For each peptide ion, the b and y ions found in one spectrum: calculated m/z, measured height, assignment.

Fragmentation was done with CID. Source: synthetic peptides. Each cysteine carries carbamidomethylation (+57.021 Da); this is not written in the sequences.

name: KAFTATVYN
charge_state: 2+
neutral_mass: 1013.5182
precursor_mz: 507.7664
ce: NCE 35
Mz: [200.139, 260.150, 296.124, 347.208, 360.208, 395.193, 441.740, 448.255, 496.240, 519.293, 567.277, 620.340, 668.325, 719.409, 815.393, 882.472, 886.430]
height: [11, 1, 561, 64, 6, 100, 66, 84, 257, 247, 69, 135, 75, 801, 27, 1000, 3]
label: ["b2", "b5(2+)", "y2", "b3", "b7(2+)", "y3", "b8(2+)", "b4", "y4", "b5", "y5", "b6", "y6", "b7", "y7", "b8", "y8"]

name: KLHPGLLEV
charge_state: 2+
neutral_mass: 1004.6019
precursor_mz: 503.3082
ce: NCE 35
Mz: [242.186, 247.129, 267.163, 323.705, 360.213, 379.245, 380.247, 382.719, 439.261, 444.769, 473.297, 476.298, 530.318, 533.319, 627.371, 646.404, 759.488, 764.430, 877.514, 888.530]
height: [67, 27, 1, 10, 29, 591, 187, 1, 2, 1000, 10, 13, 6, 14, 752, 127, 246, 65, 23, 106]
label: ["b2", "y2", "b5(2+)", "b6(2+)", "y3", "b3", "b7(2+)", "y7(2+)", "y8(2+)", "b8(2+)", "y4", "b4", "y5", "b5", "y6", "b6", "b7", "y7", "y8", "b8"]

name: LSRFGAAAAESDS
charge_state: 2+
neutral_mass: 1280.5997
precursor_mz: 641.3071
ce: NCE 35
Mz: [201.123, 221.077, 308.109, 352.198, 357.224, 387.716, 423.235, 437.151, 487.756, 504.293, 508.189, 531.272, 541.249, 561.314, 579.226, 584.765, 588.786, 632.352, 650.263, 703.389, 721.300, 774.426, 778.321, 845.463, 925.390, 974.505, 1061.537, 1081.491, 1168.523, 1176.564]
height: [25, 27, 86, 1, 74, 16, 46, 96, 217, 66, 214, 121, 16, 99, 109, 13, 1000, 385, 28, 391, 23, 727, 35, 577, 63, 563, 122, 32, 7, 7]
label: ["b2", "y2", "y3", "b7(2+)", "b3", "b8(2+)", "b9(2+)", "y4", "b10(2+)", "b4", "y5", "b11(2+)", "y11(2+)", "b5", "y6", "y12(2+)", "b12(2+)", "b6", "y7", "b7", "y8", "b8", "y9", "b9", "y10", "b10", "b11", "y11", "y12", "b12"]

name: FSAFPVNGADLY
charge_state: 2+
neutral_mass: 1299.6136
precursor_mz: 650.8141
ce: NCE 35
Mz: [182.081, 235.108, 295.165, 306.145, 410.192, 453.213, 481.229, 538.251, 550.266, 751.362, 763.377, 820.399, 848.415, 891.436, 995.483, 1006.463, 1119.547, 1153.552]
height: [2, 20, 69, 109, 41, 407, 34, 192, 8, 11, 134, 17, 1000, 90, 25, 156, 267, 1]
label: ["y1", "b2", "y2", "b3", "y3", "b4", "y4", "y5", "b5", "y7", "b7", "b8", "y8", "b9", "y9", "b10", "b11", "y11"]

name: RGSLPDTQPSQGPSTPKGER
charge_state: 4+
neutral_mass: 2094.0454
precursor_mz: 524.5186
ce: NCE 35
Mz: [175.119, 181.095, 196.115, 214.130, 229.798, 245.143, 256.153, 258.808, 291.159, 293.669, 301.162, 304.162, 310.166, 344.193, 361.183, 364.190, 381.863, 414.214, 414.246, 428.220, 436.235, 456.900, 464.746, 476.746, 489.278, 490.583, 511.299, 528.775, 528.925, 561.276, 572.291, 578.964, 584.291, 586.331, 612.802, 620.818, 626.326, 661.328, 684.847, 687.378, 727.373, 735.371, 755.368, 774.410, 792.884, 841.411, 855.432, 871.463, 941.469, 952.485, 1039.517, 1240.628]
height: [5, 1, 1, 2, 15, 2, 3, 1, 1, 1, 1, 2, 1, 2, 2, 110, 2, 557, 557, 189, 12, 27, 36, 16, 15, 26, 53, 1, 2, 7, 30, 5, 13, 5, 25, 1000, 62, 4, 13, 8, 18, 5, 2, 3, 1, 1, 81, 1, 1, 1, 1, 1]
label: ["y1", "y3(2+)", "y5(3+)", "b2", "y6(3+)", "y4(2+)", "b5(2+)", "y7(3+)", "y8(3+)", "y5(2+)", "b3", "y2", "y9(3+)", "y6(2+)", "y3", "b7(2+)", "y11(3+)", "y12(3+)", "b4", "b8(2+)", "y8(2+)", "y13(3+)", "y9(2+)", "b9(2+)", "y4", "y14(3+)", "b5", "y10(2+)", "y15(3+)", "y16(3+)", "y11(2+)", "b17(3+)", "b11(2+)", "y5", "b12(2+)", "y12(2+)", "b6", "b13(2+)", "y13(2+)", "y6", "b7", "y14(2+)", "b15(2+)", "y7", "y15(2+)", "y16(2+)", "b8", "y8", "y18(2+)", "b9", "b10", "y12"]

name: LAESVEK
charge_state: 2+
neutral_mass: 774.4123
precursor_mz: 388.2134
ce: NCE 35
Mz: [147.113, 185.128, 276.155, 296.153, 314.171, 331.671, 375.224, 401.203, 462.256, 500.271, 591.298, 629.314, 662.336]
height: [79, 126, 102, 5, 5, 9, 27, 3, 8, 66, 274, 68, 1000]
label: ["y1", "b2", "y2", "y5(2+)", "b3", "y6(2+)", "y3", "b4", "y4", "b5", "y5", "b6", "y6"]

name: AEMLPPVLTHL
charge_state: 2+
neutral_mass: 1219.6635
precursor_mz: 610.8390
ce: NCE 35
Mz: [201.087, 269.161, 332.127, 340.211, 370.208, 388.737, 445.212, 445.279, 483.293, 510.799, 542.264, 545.292, 575.320, 582.361, 639.317, 679.414, 738.385, 776.466, 851.470, 889.551, 952.517, 1020.591, 1089.576, 1149.634]
height: [50, 15, 250, 2, 11, 82, 343, 343, 53, 72, 18, 41, 9, 638, 1, 25, 39, 1000, 14, 64, 6, 57, 5, 1]
label: ["b2", "y2", "b3", "y6(2+)", "y3", "y7(2+)", "b4", "y8(2+)", "y4", "y9(2+)", "b5", "b10(2+)", "y10(2+)", "y5", "b6", "y6", "b7", "y7", "b8", "y8", "b9", "y9", "b10", "y10"]

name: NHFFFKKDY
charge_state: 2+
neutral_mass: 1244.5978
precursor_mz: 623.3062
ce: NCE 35
Mz: [182.081, 252.109, 277.153, 297.108, 347.161, 399.178, 411.208, 424.221, 425.203, 475.256, 532.769, 546.246, 553.298, 566.285, 693.314, 700.366, 821.409, 847.435, 949.504, 994.503, 1064.531, 1131.562]
height: [76, 237, 10, 69, 6, 174, 38, 327, 292, 162, 1000, 127, 98, 259, 130, 91, 159, 242, 87, 397, 86, 15]
label: ["y1", "b2", "y4(2+)", "y2", "b5(2+)", "b3", "b6(2+)", "y6(2+)", "y3", "b7(2+)", "b8(2+)", "b4", "y4", "y8(2+)", "b5", "y5", "b6", "y6", "b7", "y7", "b8", "y8"]